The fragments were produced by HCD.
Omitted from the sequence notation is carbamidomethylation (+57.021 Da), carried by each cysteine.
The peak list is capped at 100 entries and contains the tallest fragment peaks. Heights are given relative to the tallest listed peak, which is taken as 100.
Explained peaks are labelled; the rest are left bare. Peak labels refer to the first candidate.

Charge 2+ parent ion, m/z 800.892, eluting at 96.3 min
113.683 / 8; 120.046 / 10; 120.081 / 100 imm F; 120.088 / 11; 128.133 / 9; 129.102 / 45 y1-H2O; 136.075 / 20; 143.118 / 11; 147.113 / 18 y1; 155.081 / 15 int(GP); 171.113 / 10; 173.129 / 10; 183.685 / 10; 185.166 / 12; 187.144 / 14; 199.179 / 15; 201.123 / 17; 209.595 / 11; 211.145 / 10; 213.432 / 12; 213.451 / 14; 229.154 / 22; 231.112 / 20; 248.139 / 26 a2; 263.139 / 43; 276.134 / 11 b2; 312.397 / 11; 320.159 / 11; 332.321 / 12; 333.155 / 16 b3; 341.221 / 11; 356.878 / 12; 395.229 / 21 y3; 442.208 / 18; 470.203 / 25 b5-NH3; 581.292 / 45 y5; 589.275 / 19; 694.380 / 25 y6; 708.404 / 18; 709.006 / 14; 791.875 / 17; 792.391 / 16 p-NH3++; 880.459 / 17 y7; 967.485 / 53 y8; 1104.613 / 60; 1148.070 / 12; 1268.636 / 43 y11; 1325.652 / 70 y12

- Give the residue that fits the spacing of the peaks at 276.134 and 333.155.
  Between the peaks lies a gap of 57.021, matching glycine (G), for which the residue mass is 57.021.

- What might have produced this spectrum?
  QFGPGFSWIAN(+0.98)FTK
Est. probability: 99%